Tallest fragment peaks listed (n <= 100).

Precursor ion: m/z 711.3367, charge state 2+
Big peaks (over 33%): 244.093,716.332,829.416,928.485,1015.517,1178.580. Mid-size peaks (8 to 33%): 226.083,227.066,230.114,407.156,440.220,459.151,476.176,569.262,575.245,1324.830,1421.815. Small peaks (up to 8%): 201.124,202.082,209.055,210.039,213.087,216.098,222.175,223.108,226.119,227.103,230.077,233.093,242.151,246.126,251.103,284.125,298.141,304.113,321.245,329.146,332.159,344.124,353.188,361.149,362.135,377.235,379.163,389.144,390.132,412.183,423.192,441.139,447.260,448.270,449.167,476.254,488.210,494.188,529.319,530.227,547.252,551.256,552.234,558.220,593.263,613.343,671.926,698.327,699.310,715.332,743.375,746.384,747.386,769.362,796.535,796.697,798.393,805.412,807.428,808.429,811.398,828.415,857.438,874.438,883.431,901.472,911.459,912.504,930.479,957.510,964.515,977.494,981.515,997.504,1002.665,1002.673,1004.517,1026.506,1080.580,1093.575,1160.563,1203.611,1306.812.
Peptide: DQYSVIFESGDR(+6.02)
Certainty: 0.99
Modifications: a heavy SILAC label on R12 | Elemental formula: C55[13C]6H90N16O23 | Calculated monoisotopic mass: 1420.6566 Da | Error: +1.6 ppm | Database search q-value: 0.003 | Residues the ladder does not order: D1-Q2, G10-R12
Labelled peaks:
- a2, 216.098
- internal-YS-CO, 223.108
- b2-H2O, 226.083
- b2-NH3, 227.066
- internal-YS-H2O, 233.093
- b2, 244.093
- internal-YS, 251.103
- y3, 353.188
- a3, 379.163
- b3-H2O, 389.144
- b3-NH3, 390.132
- b3, 407.156
- y4-NH3, 423.192
- y4, 440.220
- internal-SVIF, 447.260
- b4-H2O, 476.176
- b4, 494.188
- y5-H2O, 551.256
- y5-NH3, 552.234
- y5, 569.262
- b5-H2O, 575.245
- b5, 593.263
- y6-H2O, 698.327
- y6-NH3, 699.310
- y6, 716.332
- y7-H2O, 811.398
- y7, 829.416
- y8-NH3, 911.459
- y8, 928.485
- y9-H2O, 997.504
- y9, 1015.517
- y10-H2O, 1160.563
- y10, 1178.580

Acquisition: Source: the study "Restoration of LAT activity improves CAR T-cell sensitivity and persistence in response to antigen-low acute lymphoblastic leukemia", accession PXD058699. The biological material was derived from Homo sapiens. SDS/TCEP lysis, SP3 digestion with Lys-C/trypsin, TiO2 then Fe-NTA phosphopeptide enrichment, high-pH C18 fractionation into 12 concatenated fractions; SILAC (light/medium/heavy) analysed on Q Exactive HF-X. The sample was digested using trypsin. The instrument was Q Exactive HF-X. Fragment m/z values are singly charged equivalents where a charge could be assigned, and as recorded otherwise.